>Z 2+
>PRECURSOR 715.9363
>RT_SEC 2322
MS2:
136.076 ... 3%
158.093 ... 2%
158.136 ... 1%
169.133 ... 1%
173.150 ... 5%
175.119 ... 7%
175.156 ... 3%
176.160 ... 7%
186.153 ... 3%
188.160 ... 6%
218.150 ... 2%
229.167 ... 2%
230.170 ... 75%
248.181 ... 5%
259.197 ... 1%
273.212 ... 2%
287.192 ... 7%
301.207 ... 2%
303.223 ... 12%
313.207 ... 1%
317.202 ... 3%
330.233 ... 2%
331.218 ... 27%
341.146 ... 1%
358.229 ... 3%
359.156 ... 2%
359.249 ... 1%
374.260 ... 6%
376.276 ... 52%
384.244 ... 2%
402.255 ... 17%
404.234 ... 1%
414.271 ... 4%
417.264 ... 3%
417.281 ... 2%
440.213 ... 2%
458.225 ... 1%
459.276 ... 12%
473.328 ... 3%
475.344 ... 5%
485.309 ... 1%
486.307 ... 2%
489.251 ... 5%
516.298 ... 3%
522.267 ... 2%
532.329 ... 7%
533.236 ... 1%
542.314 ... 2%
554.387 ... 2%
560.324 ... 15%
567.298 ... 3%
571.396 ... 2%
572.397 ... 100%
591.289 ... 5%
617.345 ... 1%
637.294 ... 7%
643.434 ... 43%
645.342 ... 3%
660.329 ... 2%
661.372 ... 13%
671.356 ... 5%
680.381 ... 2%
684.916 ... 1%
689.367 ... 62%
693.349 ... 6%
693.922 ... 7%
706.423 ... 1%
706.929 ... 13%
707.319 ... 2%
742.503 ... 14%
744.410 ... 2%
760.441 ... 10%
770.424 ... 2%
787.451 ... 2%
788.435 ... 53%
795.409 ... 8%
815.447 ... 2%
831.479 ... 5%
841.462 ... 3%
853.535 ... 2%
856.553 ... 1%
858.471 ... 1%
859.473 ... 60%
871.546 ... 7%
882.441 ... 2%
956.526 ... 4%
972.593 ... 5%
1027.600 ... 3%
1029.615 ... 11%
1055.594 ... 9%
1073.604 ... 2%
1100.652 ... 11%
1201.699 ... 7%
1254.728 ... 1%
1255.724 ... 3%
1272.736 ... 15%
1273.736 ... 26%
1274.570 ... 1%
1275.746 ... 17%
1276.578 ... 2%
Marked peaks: y1 376.276, y2 475.344, y3 572.397, y4 643.434, y5 742.503, y6 871.546, y7 972.593, y8 1029.615, y9 1100.652, b1 331.218, b2 402.255, b3 459.276, b4 560.324, b5 689.367, b6 788.435, b7 859.473, b8 956.526, b9 1055.594, y1-17 359.249, y3-18 554.387, y6-18 853.535, b2-18 384.244, b4-18 542.314, b5-18 671.356, b6-18 770.424, b7-18 841.462, a1 303.223, a2 374.260, a4 532.329, a5 661.372, a6 760.441, a7 831.479, a9 1027.600, prec-18(2+) 706.929, int AGTE 359.156, intact tag 230.170
Match: [TMT6plex]-TAGTEVAPVK[TMT6plex]
ID confidence: 99%
Molecular formula: C58[13C]8H113N13[15N]2O19 | Error: +2.4 ppm | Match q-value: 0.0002 | From protein: rRNA biogenesis protein RRP5 (Rrp5, Q9VC94) | Protein positions: 980-989

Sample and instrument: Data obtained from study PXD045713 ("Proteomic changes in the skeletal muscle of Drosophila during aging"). The sample derives from Drosophila melanogaster. Sample conditions: run type: fraction series; strain: w1118; material: thorax (skeletal muscle), male; mixed conditions: age 1 week and 8 weeks; fraction: 14. The proteins had been digested by trypsin. Fragmentation: HCD; instrument: Orbitrap Fusion.